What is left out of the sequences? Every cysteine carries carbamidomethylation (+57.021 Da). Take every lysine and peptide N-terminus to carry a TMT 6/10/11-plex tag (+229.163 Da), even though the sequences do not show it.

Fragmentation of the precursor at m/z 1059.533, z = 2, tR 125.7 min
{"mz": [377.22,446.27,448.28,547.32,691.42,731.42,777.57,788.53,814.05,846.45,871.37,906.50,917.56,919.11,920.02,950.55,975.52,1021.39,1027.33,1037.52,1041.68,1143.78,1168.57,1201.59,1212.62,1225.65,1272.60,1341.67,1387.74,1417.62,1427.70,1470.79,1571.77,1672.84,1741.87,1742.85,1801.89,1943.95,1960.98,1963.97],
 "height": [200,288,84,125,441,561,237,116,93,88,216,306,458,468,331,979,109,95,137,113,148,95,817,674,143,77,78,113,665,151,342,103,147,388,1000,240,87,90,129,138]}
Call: FPGGLSEPEEDIGDTAVR [firm, 99%]
Molecular formula: C89[13C]4H145N22[15N]O33 | Share of listed intensity explained: 50% | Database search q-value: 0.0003 | Protein match: Nucleoside diphosphate-linked moiety X motif 6 (NUDT6, P53370) | Neutral mass: 2117.051 Da | Residues whose order the peaks leave open: P2-L5, P8-E9, I12-D14, T15-V17
Labelled peaks: b(1) 377.22; y(4) 446.27; y(7) 731.42; b(6) 788.53; y(16)-H2O++ 814.05; y(8) 846.45; y(17)++ 871.37; b(7) 917.56; y(9) 975.52; b(9) 1143.78; y(11) 1201.59; b(10) 1272.60; b(11) 1387.74; y(13) 1417.62; b(14) 1672.84; y(17) 1741.87; y(17) isotope 1742.85; b(17) 1943.95

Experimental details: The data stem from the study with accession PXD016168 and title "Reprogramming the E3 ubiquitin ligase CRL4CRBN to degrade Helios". Source species: Homo sapiens. Experimental condition: run type: fraction series; strain: Jurkat; material: cells; health: T-cell acute lymphoblastic leukemia cell line; time: 4 hours; tmt channels: vehicle (DMSO) x3, ALV1 1 µM, ALV2 1 µM; fraction: 22. Peptides were generated by digestion with trypsin. Instrument: Orbitrap Fusion Lumos; fragmentation: CID. Low-resolution MS/MS; allow 0.5 m/z on fragment masses.